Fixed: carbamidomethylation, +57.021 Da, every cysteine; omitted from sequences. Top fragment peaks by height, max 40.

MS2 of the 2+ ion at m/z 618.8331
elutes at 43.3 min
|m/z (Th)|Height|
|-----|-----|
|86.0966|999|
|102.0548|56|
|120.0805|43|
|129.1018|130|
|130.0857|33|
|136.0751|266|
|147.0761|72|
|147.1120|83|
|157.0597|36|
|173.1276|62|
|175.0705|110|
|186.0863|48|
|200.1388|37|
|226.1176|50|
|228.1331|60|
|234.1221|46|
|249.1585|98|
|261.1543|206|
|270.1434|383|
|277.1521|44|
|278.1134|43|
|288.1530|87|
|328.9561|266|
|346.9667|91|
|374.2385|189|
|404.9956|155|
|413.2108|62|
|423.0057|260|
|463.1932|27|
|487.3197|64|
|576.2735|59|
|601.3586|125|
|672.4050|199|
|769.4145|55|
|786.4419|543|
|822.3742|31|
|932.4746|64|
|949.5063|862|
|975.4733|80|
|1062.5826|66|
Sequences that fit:
- SSIYNANILNK 99%
Mods: none
Calculated mass: 1235.6510 Da
Precursor error: +0.5 ppm
Explained intensity: 81%
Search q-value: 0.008
Neutral mass: 1235.652 Da
Peptide ends: one end was not made by the enzyme
Fragment annotation: 86.0966: Imm-L/I, 949.5063: y(8), 786.4419: y(7), 270.1434: b(3)-H2O, 136.0751: Imm-Y, 261.1543: y(2), 672.4050: y(6), 374.2385: y(3), 129.1018: y(1)-H2O, 601.3586: y(5), 175.0705: b(2), 249.1585: internal IY-CO, 288.1530: b(3), 147.1120: y(1), 147.0761: a(2), 1062.5826: y(9), 932.4746: y(8)-NH3, 487.3197: y(4), 413.2108: internal NANI, 228.1331: internal NI, 769.4145: y(7)-NH3, 186.0863: internal NA, 277.1521: internal IY, 278.1134: internal YN, 200.1388: internal NI-CO, 157.0597: b(2)-H2O, 130.0857: y(1)-NH3, 463.1932: internal YNAN

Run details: The sample was obtained from Paramecium tetraurelia. Proteins were proteolysed with trypsin. Instrument of acquisition: timsTOF Pro 2.